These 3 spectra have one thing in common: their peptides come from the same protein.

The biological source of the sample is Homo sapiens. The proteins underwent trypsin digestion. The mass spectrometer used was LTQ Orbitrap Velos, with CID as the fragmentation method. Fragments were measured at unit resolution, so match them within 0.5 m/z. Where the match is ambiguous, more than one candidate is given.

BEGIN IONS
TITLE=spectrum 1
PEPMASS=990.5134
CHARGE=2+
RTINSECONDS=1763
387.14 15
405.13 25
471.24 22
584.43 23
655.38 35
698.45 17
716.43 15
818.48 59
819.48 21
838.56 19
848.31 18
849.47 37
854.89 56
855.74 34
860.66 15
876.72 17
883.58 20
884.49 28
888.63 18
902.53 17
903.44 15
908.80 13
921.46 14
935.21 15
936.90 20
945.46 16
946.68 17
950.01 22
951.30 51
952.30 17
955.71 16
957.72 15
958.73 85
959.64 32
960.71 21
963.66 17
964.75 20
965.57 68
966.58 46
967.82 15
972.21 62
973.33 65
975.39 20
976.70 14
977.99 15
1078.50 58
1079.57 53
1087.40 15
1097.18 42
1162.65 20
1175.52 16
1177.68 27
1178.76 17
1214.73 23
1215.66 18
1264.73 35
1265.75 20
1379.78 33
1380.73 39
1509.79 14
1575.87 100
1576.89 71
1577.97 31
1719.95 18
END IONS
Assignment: M(+15.99)LGSPVDSVLFYAITTLH
Confidence: confident, 99%
What each peak is:
1575.87	y14
1576.89	y14 isotope
965.57	y8
818.48	y7
1078.50	y9
966.58	y8 isotope
1264.73	y11
655.38	y6
1379.78	y12
884.49	b9-H2O
1177.68	y10
405.13	b4
584.43	y5
471.24	y4
819.48	y7 isotope
1265.75	y11 isotope
1162.65	b11
1719.95	y16
698.45	b7-H2O
902.53	b9
1178.76	y10 isotope
716.43	b7
860.66	y16^2+
387.14	b4-H2O
1509.79	b14

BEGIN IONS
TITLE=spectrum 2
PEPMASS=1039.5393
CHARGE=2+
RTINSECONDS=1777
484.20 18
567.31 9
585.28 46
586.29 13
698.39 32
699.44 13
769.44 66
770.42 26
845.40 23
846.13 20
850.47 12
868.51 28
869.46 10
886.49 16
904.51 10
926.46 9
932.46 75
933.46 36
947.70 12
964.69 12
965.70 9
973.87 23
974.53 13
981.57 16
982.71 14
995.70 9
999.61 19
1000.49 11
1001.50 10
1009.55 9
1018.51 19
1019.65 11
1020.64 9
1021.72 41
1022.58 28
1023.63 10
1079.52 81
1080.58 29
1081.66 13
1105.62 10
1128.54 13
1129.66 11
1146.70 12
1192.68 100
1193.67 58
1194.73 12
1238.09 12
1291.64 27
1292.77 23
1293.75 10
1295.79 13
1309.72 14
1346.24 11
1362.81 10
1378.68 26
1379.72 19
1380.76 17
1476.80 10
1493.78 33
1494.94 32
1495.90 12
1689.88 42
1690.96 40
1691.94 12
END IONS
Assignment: MLGSPVDSVLFYAITTLHN
Confidence: confident, 99%
What each peak is:
1192.68	y10
1079.52	y9
932.46	y8
769.44	y7
1193.67	y10 isotope
585.28	y5 or b6
1689.88	y15
1690.96	y15 isotope
933.46	y8 isotope
1493.78	y13
1494.94	y13 isotope
698.39	y6
1080.58	y9 isotope
868.51	b9-H2O
1291.64	y11 or b12-H2O
1378.68	y12
770.42	y7 isotope
845.40	y15^2+
1379.72	y12 isotope
999.61	b10
484.20	y4
981.57	b10-H2O
886.49	b9
1309.72	b12
1128.54	b11-H2O
699.44	y6 isotope
1146.70	b11
1000.49	b10 isotope
1129.66	b11-H2O isotope
869.46	b9-H2O isotope
567.31	b6-H2O or y5-H2O

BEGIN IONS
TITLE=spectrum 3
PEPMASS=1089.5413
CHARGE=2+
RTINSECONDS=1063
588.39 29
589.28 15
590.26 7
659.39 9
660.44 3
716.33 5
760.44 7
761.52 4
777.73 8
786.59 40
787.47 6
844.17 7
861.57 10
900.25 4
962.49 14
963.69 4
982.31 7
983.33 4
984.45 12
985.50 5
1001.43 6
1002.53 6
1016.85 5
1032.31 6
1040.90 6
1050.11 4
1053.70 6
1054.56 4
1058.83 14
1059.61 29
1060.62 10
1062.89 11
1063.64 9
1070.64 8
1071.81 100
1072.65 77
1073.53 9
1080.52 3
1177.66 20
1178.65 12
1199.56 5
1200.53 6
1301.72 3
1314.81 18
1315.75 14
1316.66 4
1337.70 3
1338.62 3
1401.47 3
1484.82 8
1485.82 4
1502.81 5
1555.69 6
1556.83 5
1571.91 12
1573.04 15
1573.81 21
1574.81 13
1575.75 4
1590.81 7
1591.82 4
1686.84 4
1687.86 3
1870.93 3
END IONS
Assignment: QSYLDSGIHSGATTTAPSLSGK
Confidence: confident, 99%
What each peak is:
786.59	y17^2+
588.39	y6
1573.81	b16-NH3
1177.66	y13
1314.81	y14
1315.75	y14 isotope
962.49	y10
1574.81	b16-NH3 isotope
984.45	b9-NH3
1178.65	y13 isotope
1571.91	y17
861.57	y9
659.39	y7
777.73	y17-H2O^2+
1484.82	y16
1070.64	b10-H2O
1590.81	b16
844.17	y18^2+
760.44	y8
1001.43	b9
1199.56	b12-NH3
985.50	b9-NH3 isotope
1502.81	b15-NH3
963.69	y10 isotope
1591.82	b16 isotope
1686.84	y18
1485.82	y16 isotope
761.52	y8 isotope
660.44	y7 isotope
1870.93	b19-NH3
1687.86	b17

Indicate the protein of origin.
Catenin beta-1 (CTNNB1, P35222).

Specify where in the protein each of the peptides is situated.
QSYLDSGIHSGATTTAPSLSGK (28-49), MLGSPVDSVLFYAITTLH (243-260), MLGSPVDSVLFYAITTLHN (243-261).

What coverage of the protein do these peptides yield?
5%, that is 41 of 781 residues.